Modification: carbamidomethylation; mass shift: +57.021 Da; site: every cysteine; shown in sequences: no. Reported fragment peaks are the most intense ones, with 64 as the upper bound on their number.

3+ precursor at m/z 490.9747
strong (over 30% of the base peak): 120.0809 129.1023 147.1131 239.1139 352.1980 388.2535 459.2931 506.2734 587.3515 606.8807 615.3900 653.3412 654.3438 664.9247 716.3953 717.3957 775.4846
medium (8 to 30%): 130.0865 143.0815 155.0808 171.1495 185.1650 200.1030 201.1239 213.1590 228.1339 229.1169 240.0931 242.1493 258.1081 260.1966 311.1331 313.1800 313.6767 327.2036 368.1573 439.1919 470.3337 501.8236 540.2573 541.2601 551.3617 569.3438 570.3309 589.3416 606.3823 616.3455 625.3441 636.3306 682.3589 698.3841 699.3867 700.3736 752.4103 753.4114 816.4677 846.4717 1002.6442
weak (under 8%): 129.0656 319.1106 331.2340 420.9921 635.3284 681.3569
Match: (+43.01)-VVQVVKPHAPLIK (prob. 75%) / something unlisted (prob. 25%)
Neutral mass: 1469.902 Da
Peak assignments: y1 147.1131; y2 260.1966; y4 470.3337; y7 775.4846; y9 1002.6442; y9²⁺ 501.8236; y10²⁺ 551.3617; y11²⁺ 615.3900; y12²⁺ 664.9247; b1 143.0815; b2 242.1493; y1-H2O 129.1023; y1-NH3 130.0865; y11-NH3²⁺ 606.8807; b3-H2O 352.1980; int. VQV 327.2036

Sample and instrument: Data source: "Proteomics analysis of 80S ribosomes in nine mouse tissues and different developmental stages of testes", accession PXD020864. organism=Mus musculus. Peptides were produced with trypsin as the protease. Acquisition details: instrument Orbitrap Fusion Lumos, fragmentation HCD.